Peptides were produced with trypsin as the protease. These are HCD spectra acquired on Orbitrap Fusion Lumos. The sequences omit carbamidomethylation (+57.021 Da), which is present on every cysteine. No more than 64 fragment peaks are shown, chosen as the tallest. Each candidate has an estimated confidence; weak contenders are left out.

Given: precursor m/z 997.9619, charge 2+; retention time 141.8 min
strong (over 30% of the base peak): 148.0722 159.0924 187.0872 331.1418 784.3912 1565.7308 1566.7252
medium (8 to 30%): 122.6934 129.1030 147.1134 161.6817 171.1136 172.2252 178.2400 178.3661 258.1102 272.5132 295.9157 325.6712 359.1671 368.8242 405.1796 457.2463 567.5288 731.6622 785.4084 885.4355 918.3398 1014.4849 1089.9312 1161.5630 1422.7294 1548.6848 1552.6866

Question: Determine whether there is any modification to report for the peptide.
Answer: None.

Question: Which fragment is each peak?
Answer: y1 at 147.11, y3 at 457.25, y6 at 784.39, y7 at 885.44, y8 at 1014.48, y9 at 1161.56, y13 at 1565.73, b3 at 331.14, y1-H2O at 129.10, y13-NH3 at 1548.68, int. PGSY at 405.18, immonium W at 159.09, y13 isotope at 1566.73

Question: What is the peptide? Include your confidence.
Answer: SGWVPGSYFETPTEFYK (99%)